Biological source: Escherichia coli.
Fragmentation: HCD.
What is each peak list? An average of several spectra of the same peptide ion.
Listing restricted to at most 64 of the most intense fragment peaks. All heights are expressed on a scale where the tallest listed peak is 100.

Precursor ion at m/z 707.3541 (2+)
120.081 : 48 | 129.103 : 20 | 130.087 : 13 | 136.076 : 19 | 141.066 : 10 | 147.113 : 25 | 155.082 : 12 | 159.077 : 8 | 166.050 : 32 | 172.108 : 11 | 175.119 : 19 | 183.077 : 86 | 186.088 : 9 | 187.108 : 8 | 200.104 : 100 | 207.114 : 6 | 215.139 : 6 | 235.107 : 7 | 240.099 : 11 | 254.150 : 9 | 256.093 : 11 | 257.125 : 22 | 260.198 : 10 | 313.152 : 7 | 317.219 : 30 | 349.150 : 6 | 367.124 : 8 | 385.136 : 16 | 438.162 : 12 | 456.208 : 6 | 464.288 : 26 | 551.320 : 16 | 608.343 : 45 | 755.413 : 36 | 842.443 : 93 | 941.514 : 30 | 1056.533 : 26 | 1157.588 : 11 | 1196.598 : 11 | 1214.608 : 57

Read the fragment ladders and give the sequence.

The neutral mass is 1412.694 Da for the 2+ precursor at m/z 707.3541.

In the y series, reading runs from the C-terminus and begins at water plus a proton (19.018):
y1 147.113: +128.095 = K
y2 260.198: +113.085 = L/I
y3 317.219: +57.021 = G
y4 464.288: +147.069 = F
y5 551.320: +87.032 = S
y6 608.343: +57.023 = G
y7 755.413: +147.070 = F
y8 842.443: +87.030 = S
y9 941.514: +99.071 = V
y10 1056.533: +115.019 = D
y11 1157.588: +101.055 = T
y12 1214.608: +57.020 = G
From the last y ion to the intact peptide (MH+): 199.09 = maybe A + Q; order not shown

b series from the N-terminal end, starting value H+ (1.007):
b2 200.104: +199.097 = maybe A + Q; order not shown
b3 257.125: +57.021 = G

Result: [199.097]GTDVSFGSFGLK, incomplete where a mass is shown. Any L could be I.

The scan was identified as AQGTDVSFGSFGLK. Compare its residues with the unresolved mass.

Gap 199.097 -> AQ (199.096)
Peptide mass: 1412.694 Da (calculated).

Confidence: confident, 99%
Peak identities: 120.081 [immonium F] | 129.103 [y1-H2O] | 130.087 [y1-NH3] | 141.066 [int. GT-H2O] | 147.113 [y1] | 159.077 [int. GT] | 172.108 [a2] | 183.077 [b2-NH3] | 186.088 [int. QG] | 187.108 [int. VS] | 200.104 [b2] | 207.114 [int. SF-CO] | 235.107 [int. SF] | 240.099 [b3-NH3] | 257.125 [b3] | 260.198 [y2] | 317.219 [y3] | 349.150 [int. GSFG] | 464.288 [y4] | 551.320 [y5] | 608.343 [y6] | 755.413 [y7] | 842.443 [y8] | 941.514 [y9] | 1056.533 [y10] | 1157.588 [y11] | 1196.598 [y12-H2O] | 1214.608 [y12]